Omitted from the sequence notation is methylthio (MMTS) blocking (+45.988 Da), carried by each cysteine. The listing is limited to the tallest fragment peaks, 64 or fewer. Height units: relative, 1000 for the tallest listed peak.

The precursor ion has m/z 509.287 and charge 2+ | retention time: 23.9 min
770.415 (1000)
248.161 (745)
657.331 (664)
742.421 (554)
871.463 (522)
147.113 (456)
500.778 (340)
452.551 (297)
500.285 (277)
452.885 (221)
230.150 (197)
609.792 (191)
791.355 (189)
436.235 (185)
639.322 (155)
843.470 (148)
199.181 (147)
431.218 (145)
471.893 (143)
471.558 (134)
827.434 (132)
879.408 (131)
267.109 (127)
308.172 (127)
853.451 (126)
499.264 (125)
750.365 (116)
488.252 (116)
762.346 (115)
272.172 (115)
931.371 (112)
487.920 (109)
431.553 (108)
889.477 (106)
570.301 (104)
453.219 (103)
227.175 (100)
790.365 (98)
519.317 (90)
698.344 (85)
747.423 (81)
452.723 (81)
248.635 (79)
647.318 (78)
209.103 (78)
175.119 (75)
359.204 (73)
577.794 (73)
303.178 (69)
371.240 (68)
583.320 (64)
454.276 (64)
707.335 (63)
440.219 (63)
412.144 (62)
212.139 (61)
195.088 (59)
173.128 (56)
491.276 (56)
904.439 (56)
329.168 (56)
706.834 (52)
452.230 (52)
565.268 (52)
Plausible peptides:
- NRVEASITK - very high, 99%
Elemental formula: C42H76N14O15; Matched intensity: 55%; Backbone bonds with an ion: 6 of 8; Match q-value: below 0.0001; Residues whose order the peaks leave open: N1-R2, V3-E4
Fragment assignments:
b7 770.415
y2 248.161
b6 657.331
a7 742.421
b8 871.463
y1 147.113
parent-NH3++ 500.778
parent-H2O++ 500.285
y2-H2O 230.150
b8++ 436.235
b6-H2O 639.322
a8 843.470
b8-H2O 853.451
b4 499.264
b5 570.301
y5 519.317
y7 747.423
b6++ 329.168
Likely also present: LGHAEQKDEM[Oxidation]VPR (3+, m/z 509.25): y1 175.119, y2 272.172, b3 308.172, y3 371.240, y5 647.318, y6 762.346

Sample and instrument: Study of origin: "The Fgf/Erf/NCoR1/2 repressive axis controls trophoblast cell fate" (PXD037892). The sample under study is from Mus musculus. Experimental condition: strain: TSGFP trophoblast stem cell line; material: trophoblast stem cells; genotype: Tbl1x-3xFlag overexpression; treatment: PD0325901; dose: 3 µM; extract: anti-FLAG co-immunoprecipitation of nuclear extract, on-bead digest; method: Orbitrap Fusion Lumos. Enzyme: trypsin. Tandem mass spectra were obtained by HCD.